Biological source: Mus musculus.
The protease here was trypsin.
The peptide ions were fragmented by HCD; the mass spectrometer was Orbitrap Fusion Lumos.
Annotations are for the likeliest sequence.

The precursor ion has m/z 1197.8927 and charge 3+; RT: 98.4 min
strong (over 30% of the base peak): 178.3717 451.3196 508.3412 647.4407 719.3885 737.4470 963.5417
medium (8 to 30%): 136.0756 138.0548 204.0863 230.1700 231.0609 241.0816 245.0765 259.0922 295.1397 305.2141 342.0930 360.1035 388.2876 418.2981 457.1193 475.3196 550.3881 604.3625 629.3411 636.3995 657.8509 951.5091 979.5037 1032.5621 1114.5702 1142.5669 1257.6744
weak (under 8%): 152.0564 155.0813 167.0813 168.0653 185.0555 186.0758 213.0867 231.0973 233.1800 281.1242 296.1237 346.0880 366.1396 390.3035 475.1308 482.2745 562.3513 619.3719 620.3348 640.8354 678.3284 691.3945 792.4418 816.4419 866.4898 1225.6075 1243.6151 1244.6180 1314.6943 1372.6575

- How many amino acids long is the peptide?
  29 residues.

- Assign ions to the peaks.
  immonium Y at 136.0756, int GP at 155.0813, int DP at 213.0867, int TE at 231.0973, int ED at 245.0765, tag ion at 305.2141, a1 at 390.3035, b1 at 418.2981, y1 at 451.3196, b2 at 475.3196, y6++ at 482.2745, y2 at 508.3412, b3 at 604.3625, y3-NH3 at 619.3719, y10-H3PO4++ at 629.3411, y3 at 636.3995, y11-H3PO4++ at 657.8509, y10++ at 678.3284, a4 at 691.3945, b4 at 719.3885, y4 at 737.4470, b5 at 816.4419, y5 at 866.4898, a6 at 951.5091, y6 at 963.5417, b6 at 979.5037, y7-H3PO4 at 1032.5621, a7 at 1114.5702, b7 at 1142.5669, b8-H2O at 1225.6075, b8 at 1243.6151, b8 isotope at 1244.6180, y10-H3PO4 at 1257.6744, y11-H3PO4 at 1314.6943, b9 at 1372.6575

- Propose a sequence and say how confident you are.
  (tmtpro)-LGEDPYYTENGGGQGYSSGPGAS(ph)PETQGK(tmtpro), 0.90

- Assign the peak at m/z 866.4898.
  What appears at m/z 866.4898 is y5, namely the last 5 residues (ETQGK), charge 1+.